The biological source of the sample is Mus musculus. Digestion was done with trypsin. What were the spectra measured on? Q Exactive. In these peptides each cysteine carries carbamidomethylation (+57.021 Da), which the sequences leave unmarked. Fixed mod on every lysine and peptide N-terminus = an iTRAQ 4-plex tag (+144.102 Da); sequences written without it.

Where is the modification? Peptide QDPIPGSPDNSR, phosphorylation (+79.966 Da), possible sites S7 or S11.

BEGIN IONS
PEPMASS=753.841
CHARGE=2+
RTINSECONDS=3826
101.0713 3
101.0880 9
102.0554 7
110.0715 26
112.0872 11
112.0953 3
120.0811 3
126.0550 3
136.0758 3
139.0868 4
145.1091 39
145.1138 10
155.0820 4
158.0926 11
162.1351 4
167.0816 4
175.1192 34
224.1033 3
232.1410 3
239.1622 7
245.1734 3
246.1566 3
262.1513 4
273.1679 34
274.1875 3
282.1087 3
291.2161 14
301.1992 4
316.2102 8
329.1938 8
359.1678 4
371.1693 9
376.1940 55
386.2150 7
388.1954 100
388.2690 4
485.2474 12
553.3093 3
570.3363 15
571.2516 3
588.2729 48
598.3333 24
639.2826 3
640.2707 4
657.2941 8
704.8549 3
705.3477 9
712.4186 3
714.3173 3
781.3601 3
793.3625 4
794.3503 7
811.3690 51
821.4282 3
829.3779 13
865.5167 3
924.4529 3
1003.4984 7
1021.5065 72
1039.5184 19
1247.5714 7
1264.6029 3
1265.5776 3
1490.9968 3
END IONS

The modification must be on S7, not on S11, to fit y(2) at 262.1513, y(3) at 376.1940 and y(5) at 588.2729. The answer is S7, corresponding to QDPIPGS[+79.9663]PDNSR.

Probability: 99%
Identified fragments: [(101.0713, "Q immonium"), (112.0872, "R-NH3 immonium"), (145.1091, "whole tag"), (155.0820, "internal PG"), (158.0926, "y(1)-NH3"), (175.1192, "y(1)"), (245.1734, "a(1)"), (262.1513, "y(2)"), (273.1679, "b(1)"), (359.1678, "y(3)-NH3"), (371.1693, "b(2)-NH3"), (376.1940, "y(3)"), (388.1954, "b(2)"), (485.2474, "b(3)"), (570.3363, "a(4)"), (571.2516, "y(5)-NH3"), (588.2729, "y(5)"), (598.3333, "b(4)"), (657.2941, "y(6)-H3PO4"), (704.8549, "parent-H3PO4 2+"), (714.3173, "y(7)-H3PO4"), (811.3690, "y(8)-H3PO4"), (821.4282, "b(7)-H3PO4"), (924.4529, "y(9)-H3PO4"), (1021.5065, "y(10)-H3PO4")]